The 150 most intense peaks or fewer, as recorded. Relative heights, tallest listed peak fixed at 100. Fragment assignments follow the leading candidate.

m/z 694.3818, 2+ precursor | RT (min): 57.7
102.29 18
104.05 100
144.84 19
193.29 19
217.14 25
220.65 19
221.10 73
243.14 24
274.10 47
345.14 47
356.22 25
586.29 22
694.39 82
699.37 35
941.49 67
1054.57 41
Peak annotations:
221.10 y2
274.10 b3
345.14 b4
586.29 b6
699.37 b7
941.49 b9
1054.57 b10
243.14 int LE
356.22 int ILE
104.05 imm(M)
Best match: SDAAIQILEILMA
P(correct): 0.99
Calculated monoisotopic mass: 1386.7429 Da
Error: +4.5 ppm
Explained intensity: 72%
Backbone bonds with an ion: 7 of 12
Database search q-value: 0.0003
Source protein: methylmalonyl-CoA mutase (Celly_0246, F0RH43)
Organism: Cellulophaga lytica
Cleavage: one end was not made by the enzyme
Residues whose order the peaks leave open: S1-A3, I5-Q6, L8-E9, M12-A13

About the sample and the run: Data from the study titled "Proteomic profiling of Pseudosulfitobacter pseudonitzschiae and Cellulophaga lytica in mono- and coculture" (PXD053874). Species listed for the study: Cellulophaga lytica and Pseudosulfitobacter pseudonitzschiae. Cells harvested from RMAR agar plates, lysed in SDS/DTT buffer by sonication, digested using protein aggregation capture on microparticles; nano-LC (nLC1000) Orbitrap Exploris 480 data-dependent MS/MS, label-free quantification with MaxQuant. The sample: material: cells from agar colonies; medium: RMAR agar (1.2% agar). The peptides result from digestion with trypsin. How were the spectra acquired? On Orbitrap Exploris 480, using HCD.